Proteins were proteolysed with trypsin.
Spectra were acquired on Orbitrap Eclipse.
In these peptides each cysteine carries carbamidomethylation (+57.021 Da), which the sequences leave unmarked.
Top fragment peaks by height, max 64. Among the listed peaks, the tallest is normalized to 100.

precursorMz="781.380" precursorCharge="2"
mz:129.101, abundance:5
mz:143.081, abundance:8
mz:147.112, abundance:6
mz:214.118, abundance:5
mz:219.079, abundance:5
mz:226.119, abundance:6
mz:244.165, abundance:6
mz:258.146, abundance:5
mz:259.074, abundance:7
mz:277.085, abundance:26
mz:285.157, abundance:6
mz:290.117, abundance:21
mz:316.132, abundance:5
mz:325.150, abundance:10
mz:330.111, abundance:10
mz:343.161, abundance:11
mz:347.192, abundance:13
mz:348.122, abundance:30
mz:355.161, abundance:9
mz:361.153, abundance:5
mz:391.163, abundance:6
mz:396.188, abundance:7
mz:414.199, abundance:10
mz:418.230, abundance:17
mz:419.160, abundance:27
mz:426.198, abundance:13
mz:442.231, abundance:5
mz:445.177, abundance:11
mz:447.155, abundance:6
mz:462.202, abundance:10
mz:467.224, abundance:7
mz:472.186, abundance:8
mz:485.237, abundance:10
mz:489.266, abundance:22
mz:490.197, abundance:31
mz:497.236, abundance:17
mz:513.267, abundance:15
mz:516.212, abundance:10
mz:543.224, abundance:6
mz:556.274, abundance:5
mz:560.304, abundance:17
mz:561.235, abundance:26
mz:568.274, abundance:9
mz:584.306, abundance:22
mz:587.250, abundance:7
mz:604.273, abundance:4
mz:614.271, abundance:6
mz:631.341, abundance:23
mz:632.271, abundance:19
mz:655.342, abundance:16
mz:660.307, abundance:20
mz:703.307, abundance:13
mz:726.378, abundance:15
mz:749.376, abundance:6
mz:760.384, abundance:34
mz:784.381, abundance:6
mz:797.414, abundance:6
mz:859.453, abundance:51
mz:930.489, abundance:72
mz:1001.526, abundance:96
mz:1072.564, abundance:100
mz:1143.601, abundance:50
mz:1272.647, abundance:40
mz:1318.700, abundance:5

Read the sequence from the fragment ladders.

The precursor has m/z 781.380 and charge 2+, which gives a neutral mass of 1560.745 Da.

y ions, from the C-terminus, starting at water plus a proton (19.018):
y1 147.112: +128.094 = K
y3 347.192: +200.080 = tentatively A + E, order unknown
y4 418.230: +71.038 = A
y5 489.266: +71.036 = A
y6 560.304: +71.038 = A
y7 631.341: +71.037 = A
y8 760.384: +129.043 = E
y9 859.453: +99.069 = V
y10 930.489: +71.036 = A
y11 1001.526: +71.037 = A
y12 1072.564: +71.038 = A
y13 1143.601: +71.037 = A
y14 1272.647: +129.046 = E
Beyond the last y ion, up to the whole peptide (MH+): 289.11 = a stretch of undetermined residues

b ions in order from the N-terminus, measured from a proton (1.007):
b2 143.081: +142.074 = a mass that would fit A + A
b3 290.117: +147.036 = M(+15.99)
b4 419.160: +129.043 = E
b5 490.197: +71.037 = A
b6 561.235: +71.038 = A
b7 632.271: +71.036 = A
b8 703.307: +71.036 = A

So far the sequence reads [142.074]M(ox)EAAAAVEAAAA[200.080]K, with masses in place of the unread parts.

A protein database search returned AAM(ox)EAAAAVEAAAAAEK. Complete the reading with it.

AA weighs 142.074, for the gap of 142.074.
AE weighs 200.080, for the gap of 200.080.
Its calculated mass is 1560.745 Da, and the precursor gives 1560.745.

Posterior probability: 99%
Peak assignments: 129.101 is y1-H2O | 143.081 is b2 | 147.112 is y1 | 214.118 is internal-AAA | 219.079 is internal-AM(ox) | 226.119 is b3-CH4SO | 258.146 is y2-H2O | 259.074 is internal-M(ox)E-H2O | 277.085 is internal-M(ox)E | 285.157 is internal-AAAA | 290.117 is b3 | 330.111 is internal-AM(ox)E-H2O | 343.161 is internal-EAAA | 347.192 is y3 | 348.122 is internal-AM(ox)E | 355.161 is b4-CH4SO | 391.163 is a4 | 418.230 is y4 | 419.160 is b4 | 426.198 is b5-CH4SO | 462.202 is a5 | 472.186 is b5-H2O | 489.266 is y5 | 490.197 is b5 | 497.236 is b6-CH4SO | 543.224 is b6-H2O | 560.304 is y6 | 561.235 is b6 | 568.274 is b7-CH4SO | 604.273 is a7 | 631.341 is y7 | 632.271 is b7 | 703.307 is b8 | 749.376 is p-CH4SO^2 | 760.384 is y8 | 859.453 is y9 | 930.489 is y10 | 1001.526 is y11 | 1072.564 is y12 | 1143.601 is y13 | 1272.647 is y14